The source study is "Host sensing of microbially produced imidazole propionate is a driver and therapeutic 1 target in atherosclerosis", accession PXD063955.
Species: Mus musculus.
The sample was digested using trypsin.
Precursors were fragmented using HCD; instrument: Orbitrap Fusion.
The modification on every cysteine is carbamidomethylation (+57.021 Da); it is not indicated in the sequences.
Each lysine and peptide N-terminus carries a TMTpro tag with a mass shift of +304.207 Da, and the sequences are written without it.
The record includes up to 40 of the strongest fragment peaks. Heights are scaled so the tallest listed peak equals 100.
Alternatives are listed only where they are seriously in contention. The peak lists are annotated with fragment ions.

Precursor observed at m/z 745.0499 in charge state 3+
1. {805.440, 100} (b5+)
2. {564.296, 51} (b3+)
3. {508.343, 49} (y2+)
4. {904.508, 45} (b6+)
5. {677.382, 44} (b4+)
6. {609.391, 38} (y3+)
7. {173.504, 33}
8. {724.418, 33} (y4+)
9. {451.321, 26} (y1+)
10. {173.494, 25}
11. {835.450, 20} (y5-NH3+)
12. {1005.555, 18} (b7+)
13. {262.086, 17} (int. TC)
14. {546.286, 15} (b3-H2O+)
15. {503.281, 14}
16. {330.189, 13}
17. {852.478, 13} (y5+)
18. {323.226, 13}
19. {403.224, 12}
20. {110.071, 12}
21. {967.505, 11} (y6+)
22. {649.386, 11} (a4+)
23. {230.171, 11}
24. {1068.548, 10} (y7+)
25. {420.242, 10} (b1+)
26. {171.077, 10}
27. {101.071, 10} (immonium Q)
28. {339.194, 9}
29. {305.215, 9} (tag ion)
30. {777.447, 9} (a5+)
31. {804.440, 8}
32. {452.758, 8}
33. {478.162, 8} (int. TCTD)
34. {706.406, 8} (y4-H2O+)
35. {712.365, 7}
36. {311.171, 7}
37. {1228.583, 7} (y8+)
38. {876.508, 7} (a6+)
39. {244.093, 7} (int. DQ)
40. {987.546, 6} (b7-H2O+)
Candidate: DGSLQVTCTDQDTGK (very strong, 99%)
PTMs: only the fixed ones
Chemical formula: C79[13C]14H155N21[15N]4O35S
Theoretical neutral mass: 2232.1189 Da
Intensity explained: 76%
Backbone bonds with an ion: 13 of 14
Species: Mus musculus
Measured neutral mass: 2232.128 Da
Order taken from the database: G2-S3